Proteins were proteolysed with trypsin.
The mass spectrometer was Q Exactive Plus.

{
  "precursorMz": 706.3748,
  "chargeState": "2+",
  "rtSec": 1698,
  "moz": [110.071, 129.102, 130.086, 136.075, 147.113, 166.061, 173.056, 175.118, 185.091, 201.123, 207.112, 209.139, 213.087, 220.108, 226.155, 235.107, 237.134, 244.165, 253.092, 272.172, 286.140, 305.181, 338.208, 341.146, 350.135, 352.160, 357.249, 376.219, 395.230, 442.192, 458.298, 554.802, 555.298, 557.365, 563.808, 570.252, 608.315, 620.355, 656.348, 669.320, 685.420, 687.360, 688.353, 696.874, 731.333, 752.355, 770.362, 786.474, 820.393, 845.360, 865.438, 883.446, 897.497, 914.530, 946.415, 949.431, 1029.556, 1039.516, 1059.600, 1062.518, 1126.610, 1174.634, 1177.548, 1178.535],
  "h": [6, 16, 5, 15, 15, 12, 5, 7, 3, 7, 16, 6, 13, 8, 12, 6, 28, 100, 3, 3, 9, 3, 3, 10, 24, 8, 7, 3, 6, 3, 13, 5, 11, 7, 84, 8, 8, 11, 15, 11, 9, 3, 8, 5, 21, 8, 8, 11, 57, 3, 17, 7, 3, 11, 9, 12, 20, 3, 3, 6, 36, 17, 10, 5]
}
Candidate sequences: {"GDIPDQTQVTIPK": "very high, 99%"}
Formula: C61H102N16O22
Theoretical neutral mass: 1410.7355 Da
Backbone bonds with an ion: 11 of 12
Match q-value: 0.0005
Peak identities: 129.102 -> y1-H2O, 130.086 -> y1-NH3, 147.113 -> y1, 173.056 -> b2, 185.091 -> int. PD-CO, 201.123 -> int. VT, 213.087 -> int. PD, 226.155 -> y2-H2O, 244.165 -> y2, 286.140 -> b3, 341.146 -> int. PDQ, 357.249 -> y3, 442.192 -> int. PDQT, 458.298 -> y4, 554.802 -> y10-H2O(2+), 555.298 -> y10-NH3(2+), 557.365 -> y5, 563.808 -> y10(2+), 570.252 -> int. PDQTQ, 620.355 -> y11(2+), 669.320 -> int. PDQTQV, 685.420 -> y6, 786.474 -> y7, 897.497 -> y8-NH3, 914.530 -> y8, 1029.556 -> y9, 1126.610 -> y10
Likely co-fragmented peptide: VHDTIQLDIATGK (2+), giving 237.134 -> b2, 305.181 -> y3, 352.160 -> b3, 376.219 -> y4, 1059.600 -> y10, 1174.634 -> y11